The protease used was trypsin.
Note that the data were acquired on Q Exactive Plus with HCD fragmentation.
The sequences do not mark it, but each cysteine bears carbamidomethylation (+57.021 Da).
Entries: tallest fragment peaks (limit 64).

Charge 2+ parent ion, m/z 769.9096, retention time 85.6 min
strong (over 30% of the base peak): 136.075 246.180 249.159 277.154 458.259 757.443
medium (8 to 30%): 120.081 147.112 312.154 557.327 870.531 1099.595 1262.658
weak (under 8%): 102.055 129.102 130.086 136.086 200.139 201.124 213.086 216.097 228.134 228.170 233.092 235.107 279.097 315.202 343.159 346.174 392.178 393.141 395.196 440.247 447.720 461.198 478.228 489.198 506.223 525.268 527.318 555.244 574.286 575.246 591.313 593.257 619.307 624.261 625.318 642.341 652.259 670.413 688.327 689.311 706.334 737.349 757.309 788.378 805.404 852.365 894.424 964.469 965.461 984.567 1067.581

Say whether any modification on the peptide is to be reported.
No, there is none to report.

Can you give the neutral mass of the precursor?
Using (m/z − 1.00728) × 2, the mass is 1537.805 Da.

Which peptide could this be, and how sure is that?
YLYDNLSLVPDVK
Match probability: 0.99

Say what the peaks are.
- y1-H2O+, 129.102
- y1-NH3+, 130.086
- Y immonium, 136.075
- y1+, 147.112
- internal NL-CO, 200.139
- internal LS, 201.124
- internal PD, 213.086
- internal NL, 228.134
- y2-H2O+, 228.170
- y2+, 246.180
- a2+, 249.159
- b2+, 277.154
- internal YD, 279.097
- internal VPD, 312.154
- internal DNL, 343.159
- internal LYD, 392.178
- internal YDN, 393.141
- y4-H2O+, 440.247
- y4+, 458.259
- internal LYDN, 506.223
- b4+, 555.244
- y5+, 557.327
- b5-NH3+, 652.259
- y6+, 670.413
- y7+, 757.443
- y8+, 870.531
- b8-H2O+, 964.469
- b8-NH3+, 965.461
- y9+, 984.567
- y10+, 1099.595
- y11+, 1262.658

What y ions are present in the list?
y1, y2, y4, y5, y6, y7, y8, y9, y10 and y11.

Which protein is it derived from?
cysteine desulfurase (Mp_5g23930, A0AAF6BLM7), residues 403 to 415 (other genes whose proteins hold it: 1).